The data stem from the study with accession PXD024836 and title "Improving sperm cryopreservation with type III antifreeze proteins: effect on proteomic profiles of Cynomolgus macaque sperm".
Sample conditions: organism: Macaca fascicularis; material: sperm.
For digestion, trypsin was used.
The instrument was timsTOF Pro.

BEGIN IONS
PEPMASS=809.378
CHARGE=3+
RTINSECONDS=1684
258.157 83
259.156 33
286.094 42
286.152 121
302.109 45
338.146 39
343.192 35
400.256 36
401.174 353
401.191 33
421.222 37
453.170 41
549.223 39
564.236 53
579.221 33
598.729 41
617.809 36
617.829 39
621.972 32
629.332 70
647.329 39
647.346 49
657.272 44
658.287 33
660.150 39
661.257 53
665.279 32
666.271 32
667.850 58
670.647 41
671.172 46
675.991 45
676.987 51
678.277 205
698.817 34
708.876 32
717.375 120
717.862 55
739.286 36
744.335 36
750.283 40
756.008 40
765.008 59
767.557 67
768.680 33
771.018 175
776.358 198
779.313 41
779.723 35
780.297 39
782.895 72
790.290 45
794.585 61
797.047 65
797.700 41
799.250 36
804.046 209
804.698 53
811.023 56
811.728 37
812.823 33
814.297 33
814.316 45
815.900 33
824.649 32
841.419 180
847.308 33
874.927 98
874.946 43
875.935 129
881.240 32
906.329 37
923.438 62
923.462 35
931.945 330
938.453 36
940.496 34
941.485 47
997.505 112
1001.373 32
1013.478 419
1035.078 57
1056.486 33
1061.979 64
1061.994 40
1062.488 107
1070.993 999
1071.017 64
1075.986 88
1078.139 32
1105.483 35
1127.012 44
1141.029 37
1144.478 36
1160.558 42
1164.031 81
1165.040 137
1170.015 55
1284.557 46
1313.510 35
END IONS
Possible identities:
1. VWDYNEGEVTHVGVGHSGNITR: very strong
PTMs: none
Formula: C105H156N32O35
Calculated monoisotopic mass: 2425.1411 Da
Explained intensity: 56%
Backbone bonds with an ion: 12 of 21
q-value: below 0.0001
Neutral mass: 2425.112 Da
Order not fixed by the main ion series: E6-E8, T10-V12, G15-H16, S17-I20, T21-R22
Annotation: 647.346: y6, 841.419: y8, 940.496: y9, 997.505: y10, 667.850: y13++, 717.375: y14++, 874.927: y17++, 931.945: y18++, 1013.478: y19++, 675.991: y19+++, 1070.993: y20++, 1164.031: y21++, 776.358: y21+++, 286.152: b2, 401.174: b3, 564.236: b4, 678.277: b5, 1075.986: b20++, 629.332: y6-H2O, 923.462: y9-NH3, 708.876: y14-NH3++, 923.438: y18-NH3++, 1061.994: y20-H2O++, 1062.488: y20-NH3++, 661.257: b5-NH3, 790.290: b6-NH3, 847.308: b7-NH3, 1313.510: b11-NH3, 657.272: b11-NH3++, 258.157: a2, 302.109: internal-WD